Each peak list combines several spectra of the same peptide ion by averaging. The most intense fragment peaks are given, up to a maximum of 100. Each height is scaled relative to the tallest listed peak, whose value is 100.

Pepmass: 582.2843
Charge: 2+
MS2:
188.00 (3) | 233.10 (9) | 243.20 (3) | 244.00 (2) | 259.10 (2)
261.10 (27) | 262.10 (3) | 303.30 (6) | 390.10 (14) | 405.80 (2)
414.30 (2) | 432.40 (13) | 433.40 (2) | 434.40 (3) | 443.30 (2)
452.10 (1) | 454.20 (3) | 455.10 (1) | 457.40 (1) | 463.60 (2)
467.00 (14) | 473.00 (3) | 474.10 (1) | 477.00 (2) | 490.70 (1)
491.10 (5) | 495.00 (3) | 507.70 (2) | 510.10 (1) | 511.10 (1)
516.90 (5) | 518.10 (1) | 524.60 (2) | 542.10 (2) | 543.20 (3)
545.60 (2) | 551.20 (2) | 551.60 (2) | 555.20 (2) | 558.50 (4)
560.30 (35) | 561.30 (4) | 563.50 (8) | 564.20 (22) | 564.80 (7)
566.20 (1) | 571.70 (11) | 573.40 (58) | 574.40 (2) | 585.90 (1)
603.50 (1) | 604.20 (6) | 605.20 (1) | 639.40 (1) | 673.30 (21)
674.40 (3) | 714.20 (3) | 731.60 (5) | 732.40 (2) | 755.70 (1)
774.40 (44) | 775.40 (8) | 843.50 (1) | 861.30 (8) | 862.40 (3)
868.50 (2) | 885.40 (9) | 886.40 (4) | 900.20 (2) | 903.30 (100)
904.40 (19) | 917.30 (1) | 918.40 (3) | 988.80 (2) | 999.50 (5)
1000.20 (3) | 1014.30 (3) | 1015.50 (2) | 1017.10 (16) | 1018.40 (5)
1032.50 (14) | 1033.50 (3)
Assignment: MEETLQEGVK
Match confidence: 99%
PTMs: none
Molecular formula: C48H82N12O19S
Matched intensity: 70%
Bonds covered: 8 of 9
Taxon: Schizosaccharomyces pombe
Residues the ladder does not order: V9-K10
Peaks accounted for: a2 (233.10) | b2 (261.10) | y3 (303.30) | b3 (390.10) | y4 (432.40) | y4 isotope (433.40) | b4 (491.10) | y9^2 (516.90) | y5-17 (543.20) | y5 (560.30) | y5 isotope (561.30) | parent-18^2 (573.40) | b5 (604.20) | b5 isotope (605.20) | y6 (673.30) | y6 isotope (674.40) | b6-18 (714.20) | y7 (774.40) | y7 isotope (775.40) | b7 (861.30) | b7 isotope (862.40) | y8-18 (885.40) | y8 (903.30) | y8 isotope (904.40) | b8 (918.40) | b9-18 (999.50) | y9 (1032.50) | y9 isotope (1033.50)

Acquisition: This one is from Schizosaccharomyces pombe. The fragments were produced by CID. Fragment tolerance: 0.5 m/z.